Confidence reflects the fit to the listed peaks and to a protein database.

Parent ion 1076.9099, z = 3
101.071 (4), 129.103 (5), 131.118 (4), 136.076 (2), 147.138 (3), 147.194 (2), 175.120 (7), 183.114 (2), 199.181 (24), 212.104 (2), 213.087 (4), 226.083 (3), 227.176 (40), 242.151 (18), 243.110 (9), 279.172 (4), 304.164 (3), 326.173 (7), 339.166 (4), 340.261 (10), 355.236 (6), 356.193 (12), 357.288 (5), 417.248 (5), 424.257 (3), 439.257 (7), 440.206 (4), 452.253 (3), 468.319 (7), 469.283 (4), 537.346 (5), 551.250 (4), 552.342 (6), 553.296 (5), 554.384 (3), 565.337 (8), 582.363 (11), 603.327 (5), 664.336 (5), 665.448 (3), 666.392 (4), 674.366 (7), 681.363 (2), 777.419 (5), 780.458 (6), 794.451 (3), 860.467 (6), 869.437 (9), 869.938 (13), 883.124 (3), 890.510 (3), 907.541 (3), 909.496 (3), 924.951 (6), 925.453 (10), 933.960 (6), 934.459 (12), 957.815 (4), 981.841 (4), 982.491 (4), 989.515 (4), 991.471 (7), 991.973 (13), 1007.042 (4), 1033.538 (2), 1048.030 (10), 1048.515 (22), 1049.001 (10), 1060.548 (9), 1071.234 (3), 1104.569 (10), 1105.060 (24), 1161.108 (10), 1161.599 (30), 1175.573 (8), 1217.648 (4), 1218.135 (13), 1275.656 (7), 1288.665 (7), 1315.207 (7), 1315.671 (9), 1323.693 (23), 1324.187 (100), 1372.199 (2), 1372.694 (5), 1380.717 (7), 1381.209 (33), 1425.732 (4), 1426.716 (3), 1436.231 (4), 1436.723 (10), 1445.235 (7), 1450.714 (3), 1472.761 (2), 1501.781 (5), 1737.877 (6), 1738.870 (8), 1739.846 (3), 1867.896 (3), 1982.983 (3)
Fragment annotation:
175.12: y1+ +R
304.16: y2+ +E
417.25: y3+ +L
603.33: y4+ +W
674.37: y5+ +A
860.47: y7+ +SV
989.52: y8+ +E
1060.55: y9+ +A
1175.57: y10+ +D
1288.67: y11+ +L
1425.73: y12+ +H
1738.87: y15+ +PTN[Deamidated]
869.94: y15++
1867.90: y16+ +E
934.46: y16++
991.97: y17++ +D
1048.52: y18++ +L
1105.06: y19++ +L
1161.60: y20++ +L
1218.14: y21++ +I
1275.66: y22++ +D
1324.19: y23++ +P
1381.21: y24++ +N
1445.24: y25++ +Q
1501.78: y26++ +L
227.18: b2+ +LL
340.26: b3+ +L
468.32: b4+ +Q
582.36: b5+ +N
794.45: b7+ +PD
907.54: b8+ +I
925.45: y16-H2O++
1315.67: y23-NH3++
1372.20: y24-H2O++
1372.69: y24-NH3++
1436.23: y25-H2O++
1436.72: y25-NH3++
565.34: b5-NH3+
777.42: b7-NH3+
890.51: b8-NH3+
199.18: a2+
1071.23: precursor-NH3+++
212.10: internal NP
213.09: internal PD
242.15: internal LQ
243.11: internal QN
326.17: internal PDI
355.24: internal LLQ
439.26: internal PDIL
469.28: internal LLQN
552.34: internal PDILL
101.07: Imm-Q
Peptide: LLLQNPDILLLDEPTN[Deamidated]HLDAESVAWLER
Posterior probability: 90%
Modifications: deamidation on N16
Formula: C145H230N36O47
Mass error: +11.3 ppm
Explained intensity: 70%
Backbone bonds with an ion: 23 of 27
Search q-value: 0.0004
From protein: Energy-dependent translational throttle protein EttA (ettA, Q728L7)
Position in protein: 181-208
Residues the ladder does not order: P14-N16, S22-V23

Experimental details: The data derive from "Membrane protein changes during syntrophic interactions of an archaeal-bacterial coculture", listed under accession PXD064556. Organisms in this study: Nitratidesulfovibrio vulgaris str. Hildenborough and Methanococcus maripaludis S2. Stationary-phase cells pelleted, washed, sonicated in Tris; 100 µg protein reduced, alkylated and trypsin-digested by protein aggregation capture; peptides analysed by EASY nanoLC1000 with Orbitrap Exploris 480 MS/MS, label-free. Sample conditions: material: whole cells; medium: CCMA medium, anaerobic, 37 °C; time: stationary phase. Protease for the digest: trypsin. Mass spectrometer: Orbitrap Exploris 480. Fragmentation method: HCD.